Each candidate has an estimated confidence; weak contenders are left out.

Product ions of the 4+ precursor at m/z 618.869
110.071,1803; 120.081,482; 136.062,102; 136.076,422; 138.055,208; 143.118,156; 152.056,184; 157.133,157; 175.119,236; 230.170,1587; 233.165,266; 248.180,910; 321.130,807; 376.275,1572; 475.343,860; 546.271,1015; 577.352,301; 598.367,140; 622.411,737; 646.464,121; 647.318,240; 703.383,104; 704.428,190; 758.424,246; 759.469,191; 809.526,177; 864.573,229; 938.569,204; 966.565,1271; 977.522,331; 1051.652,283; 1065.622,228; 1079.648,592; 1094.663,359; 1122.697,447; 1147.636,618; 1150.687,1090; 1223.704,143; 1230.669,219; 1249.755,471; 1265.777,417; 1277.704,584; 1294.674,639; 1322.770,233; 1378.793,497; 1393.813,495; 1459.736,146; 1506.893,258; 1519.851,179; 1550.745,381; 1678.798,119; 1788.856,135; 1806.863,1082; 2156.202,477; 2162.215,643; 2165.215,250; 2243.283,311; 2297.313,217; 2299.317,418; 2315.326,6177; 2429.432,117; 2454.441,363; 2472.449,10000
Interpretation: (tmt)-SK(tmt)YEIAVETEMK(tmt)K(tmt) 99%
Mods: a TMT 6/10/11-plex tag on the N-terminus, a TMT 6/10/11-plex tag on K2, a TMT 6/10/11-plex tag on K12 and a TMT 6/10/11-plex tag on K13
Monoisotopic mass: 2471.4481 Da
Share of listed intensity explained: 47%
Source protein: Replication factor C subunit 1 (RFC1, P35251)
Residues: 487-499
Precursor neutral mass: 2471.447 Da
Stretches of unproven order: S1-E4, T9-E10, M11-K12
What each peak is: 136.076 is imm(Y), 230.170 is tag ion, 376.275 is y1, 646.464 is a2, 809.526 is a3, 864.573 is y3, 938.569 is a4, 966.565 is b4, 1051.652 is a5, 1079.648 is b5, 1094.663 is y5, 1122.697 is a6, 1150.687 is b6, 1223.704 is y6, 1249.755 is b7, 1322.770 is y7, 1378.793 is b8, 1393.813 is y8, 1506.893 is y9, 2472.449 is precursor

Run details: The sample is from Homo sapiens. The sample: material: esophageal biopsy; multiplexed: Barrett's esophagus, paired adjacent normal and non-Barrett's control biopsies. Proteins were cut into peptides with trypsin. The instrument in this experiment was Q Exactive HF-X. Processing: isotope clusters collapsed and converted to charge 1; other peaks left as measured.